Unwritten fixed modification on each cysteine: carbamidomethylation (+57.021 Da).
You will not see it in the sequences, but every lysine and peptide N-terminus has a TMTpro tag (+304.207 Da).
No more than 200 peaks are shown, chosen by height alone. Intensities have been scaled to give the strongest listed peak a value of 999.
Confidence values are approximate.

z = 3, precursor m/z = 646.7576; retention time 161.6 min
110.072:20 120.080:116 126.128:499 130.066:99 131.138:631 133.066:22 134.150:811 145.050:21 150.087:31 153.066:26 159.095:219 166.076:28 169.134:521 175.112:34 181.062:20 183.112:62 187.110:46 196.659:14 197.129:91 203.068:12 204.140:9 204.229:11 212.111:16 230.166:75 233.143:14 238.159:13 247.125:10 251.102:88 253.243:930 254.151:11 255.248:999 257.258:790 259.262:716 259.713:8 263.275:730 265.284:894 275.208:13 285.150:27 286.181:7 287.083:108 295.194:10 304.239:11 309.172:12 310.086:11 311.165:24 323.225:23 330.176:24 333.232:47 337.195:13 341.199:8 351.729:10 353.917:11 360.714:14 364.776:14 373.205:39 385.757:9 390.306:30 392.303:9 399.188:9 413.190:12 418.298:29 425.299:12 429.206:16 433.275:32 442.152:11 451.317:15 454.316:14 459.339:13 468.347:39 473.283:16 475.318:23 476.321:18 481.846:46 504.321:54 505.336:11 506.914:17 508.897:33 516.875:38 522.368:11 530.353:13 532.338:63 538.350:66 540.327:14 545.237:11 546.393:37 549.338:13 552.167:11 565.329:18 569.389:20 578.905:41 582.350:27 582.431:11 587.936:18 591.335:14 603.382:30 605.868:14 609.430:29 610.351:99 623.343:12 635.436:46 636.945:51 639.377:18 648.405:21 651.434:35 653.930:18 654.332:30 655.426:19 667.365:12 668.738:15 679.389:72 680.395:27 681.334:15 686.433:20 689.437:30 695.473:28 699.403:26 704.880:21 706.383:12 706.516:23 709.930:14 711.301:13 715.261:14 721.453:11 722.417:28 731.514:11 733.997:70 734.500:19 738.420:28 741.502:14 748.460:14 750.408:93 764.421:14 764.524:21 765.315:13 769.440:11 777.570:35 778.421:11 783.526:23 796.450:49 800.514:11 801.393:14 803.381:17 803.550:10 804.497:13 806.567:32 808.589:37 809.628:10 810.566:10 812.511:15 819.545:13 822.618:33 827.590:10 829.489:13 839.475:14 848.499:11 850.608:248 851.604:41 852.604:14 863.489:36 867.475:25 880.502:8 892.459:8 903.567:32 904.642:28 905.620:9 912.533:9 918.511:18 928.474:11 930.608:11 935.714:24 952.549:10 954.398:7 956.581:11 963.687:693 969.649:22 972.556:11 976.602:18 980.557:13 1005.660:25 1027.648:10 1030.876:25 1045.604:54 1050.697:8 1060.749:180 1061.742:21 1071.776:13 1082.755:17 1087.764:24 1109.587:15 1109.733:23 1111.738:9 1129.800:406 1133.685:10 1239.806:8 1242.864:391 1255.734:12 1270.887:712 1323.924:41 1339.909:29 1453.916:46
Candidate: LKLPPIPVVPVSA (high)
Modifications: only the fixed ones
Share of listed intensity explained: 28%
Bonds covered: 7 of 12
Neutral mass: 1937.251 Da
Cleavage: one end was not made by the enzyme
What each peak is: 373.205 y4, 418.298 b1, 850.608 b2, 963.687 b3, 1060.749 b4, 1270.887 b6, 733.997 b8++, 783.526 b9++, 522.368 b4-NH3++, 390.306 a1, 822.618 a2, 126.128 tag reporter, 131.138 tag reporter, 134.150 tag reporter, 734.500 b8++ iso1, 851.604 b2 iso1, 852.604 b2 iso2

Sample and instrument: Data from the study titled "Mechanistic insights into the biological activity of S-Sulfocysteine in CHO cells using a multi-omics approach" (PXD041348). This sample is of Cricetulus griseus origin. The sample: run type: fraction series; strain: CHO-K1 GS; material: cells; extract: tryptic peptides, high pH reversed-phase fraction; fraction: fraction 4. Protein digestion was performed with trypsin. What were the spectra measured on? timsTOF Pro.